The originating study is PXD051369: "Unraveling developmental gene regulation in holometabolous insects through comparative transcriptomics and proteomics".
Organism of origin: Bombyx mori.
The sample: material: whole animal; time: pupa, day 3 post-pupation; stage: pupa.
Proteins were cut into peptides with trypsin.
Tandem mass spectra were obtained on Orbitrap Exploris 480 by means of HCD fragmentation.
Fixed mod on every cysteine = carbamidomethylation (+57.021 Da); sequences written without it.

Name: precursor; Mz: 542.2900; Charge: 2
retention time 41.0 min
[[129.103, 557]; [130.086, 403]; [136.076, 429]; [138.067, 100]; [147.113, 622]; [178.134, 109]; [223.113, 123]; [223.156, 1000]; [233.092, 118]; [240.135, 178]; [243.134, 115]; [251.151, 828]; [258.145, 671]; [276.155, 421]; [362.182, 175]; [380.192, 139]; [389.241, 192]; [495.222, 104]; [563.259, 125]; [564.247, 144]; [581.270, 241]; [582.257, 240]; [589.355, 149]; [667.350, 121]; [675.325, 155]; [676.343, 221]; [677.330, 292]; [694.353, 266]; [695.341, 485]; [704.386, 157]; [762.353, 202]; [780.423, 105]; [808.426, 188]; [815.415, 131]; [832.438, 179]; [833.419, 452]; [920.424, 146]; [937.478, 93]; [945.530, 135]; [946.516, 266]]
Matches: {"HLEN[Deamidated]SLIEK": "99%"}
Elemental formula: C47H78N12O17 | Calculated monoisotopic mass: 1082.5608 Da | Explained intensity: 75% | Cleavages seen: 8 of 8 | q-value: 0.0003 | Measured neutral mass: 1082.565 Da
Fragment matches:
[[129.103, 557] [y1-H2O]; [130.086, 403] [y1-NH3]; [136.076, 429] [?]; [138.067, 100] [?]; [147.113, 622] [y1]; [178.134, 109] [?]; [223.113, 123] [?]; [223.156, 1000] [a2]; [233.092, 118] [?]; [240.135, 178] [?]; [243.134, 115] [int. LE]; [251.151, 828] [b2]; [258.145, 671] [y2-H2O]; [276.155, 421] [y2]; [362.182, 175] [b3-H2O]; [380.192, 139] [b3]; [389.241, 192] [y3]; [495.222, 104] [b4]; [563.259, 125] [?]; [564.247, 144] [b5-H2O]; [581.270, 241] [?]; [582.257, 240] [b5]; [589.355, 149] [y5]; [667.350, 121] [?]; [675.325, 155] [?]; [676.343, 221] [?]; [677.330, 292] [b6-H2O]; [694.353, 266] [?]; [695.341, 485] [b6]; [704.386, 157] [y6]; [762.353, 202] [?]; [780.423, 105] [a7]; [808.426, 188] [b7]; [815.415, 131] [y7-H2O]; [832.438, 179] [?]; [833.419, 452] [y7]; [920.424, 146] [b8-NH3]; [937.478, 93] [b8]; [945.530, 135] [?]; [946.516, 266] [y8]]